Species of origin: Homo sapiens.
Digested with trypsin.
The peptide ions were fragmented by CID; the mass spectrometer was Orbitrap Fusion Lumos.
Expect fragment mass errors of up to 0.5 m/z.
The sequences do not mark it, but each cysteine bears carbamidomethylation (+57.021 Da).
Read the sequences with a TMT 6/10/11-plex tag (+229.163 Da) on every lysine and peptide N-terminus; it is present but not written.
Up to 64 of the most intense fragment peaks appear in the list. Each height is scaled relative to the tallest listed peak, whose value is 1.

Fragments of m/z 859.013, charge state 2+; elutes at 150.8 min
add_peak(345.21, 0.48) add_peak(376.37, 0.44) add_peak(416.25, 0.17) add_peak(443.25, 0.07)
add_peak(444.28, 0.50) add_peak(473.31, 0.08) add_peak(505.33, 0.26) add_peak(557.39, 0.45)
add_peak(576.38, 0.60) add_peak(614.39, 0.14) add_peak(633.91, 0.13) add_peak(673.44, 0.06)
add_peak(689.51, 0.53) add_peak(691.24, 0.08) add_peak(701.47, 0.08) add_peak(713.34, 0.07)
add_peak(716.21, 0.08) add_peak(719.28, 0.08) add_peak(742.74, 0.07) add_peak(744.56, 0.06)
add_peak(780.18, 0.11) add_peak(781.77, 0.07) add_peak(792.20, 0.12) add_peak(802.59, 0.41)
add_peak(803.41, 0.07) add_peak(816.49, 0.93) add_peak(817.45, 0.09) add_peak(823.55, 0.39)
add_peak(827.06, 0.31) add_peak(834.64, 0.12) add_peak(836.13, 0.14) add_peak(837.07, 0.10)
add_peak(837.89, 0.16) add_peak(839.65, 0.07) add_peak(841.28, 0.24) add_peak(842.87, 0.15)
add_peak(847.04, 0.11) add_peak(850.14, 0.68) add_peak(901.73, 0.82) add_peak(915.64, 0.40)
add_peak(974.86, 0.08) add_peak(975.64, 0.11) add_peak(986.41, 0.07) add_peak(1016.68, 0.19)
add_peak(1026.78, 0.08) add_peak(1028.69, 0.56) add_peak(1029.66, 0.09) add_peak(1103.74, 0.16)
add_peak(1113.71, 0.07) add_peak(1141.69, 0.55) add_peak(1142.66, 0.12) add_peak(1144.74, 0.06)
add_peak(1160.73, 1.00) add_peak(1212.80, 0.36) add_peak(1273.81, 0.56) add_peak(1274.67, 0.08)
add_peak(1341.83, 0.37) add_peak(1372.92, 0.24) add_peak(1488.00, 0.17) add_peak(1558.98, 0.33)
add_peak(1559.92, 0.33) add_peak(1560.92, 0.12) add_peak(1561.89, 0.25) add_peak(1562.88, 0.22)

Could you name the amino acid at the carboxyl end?
Lysine, K.

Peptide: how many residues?
It contains 12 residues.

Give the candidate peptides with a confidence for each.
DVIGSDVLLAEK
ID confidence: confident
Also possible: nothing close

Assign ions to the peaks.
345.21 b1, 376.37 y1, 416.25 a2, 444.28 b2, 505.33 y2, 557.39 b3, 576.38 y3, 614.39 b4, 673.44 a5, 689.51 y4, 701.47 b5, 802.59 y5, 803.41 y5 M+1, 816.49 b6, 817.45 b6 M+1, 850.14 parent-H2O(2+), 901.73 y6, 915.64 b7, 1016.68 y7, 1028.69 b8, 1029.66 b8 M+1, 1103.74 y8, 1113.71 a9, 1141.69 b9, 1142.66 b9 M+1, 1160.73 y9, 1212.80 b10, 1273.81 y10, 1274.67 y10 M+1, 1341.83 b11, 1372.92 y11

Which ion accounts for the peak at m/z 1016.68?
m/z 1016.68 corresponds to y7, i.e. the last 7 residues (DVLLAEK), charge 1+.

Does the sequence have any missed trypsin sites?
The peptide contains none.

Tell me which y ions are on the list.
y1, y2, y3, y4, y5, y6, y7, y8, y9, y10 and y11.

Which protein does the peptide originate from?
TBC1 domain family member 25 (TBC1D25, Q3MII6), residues 143 to 154.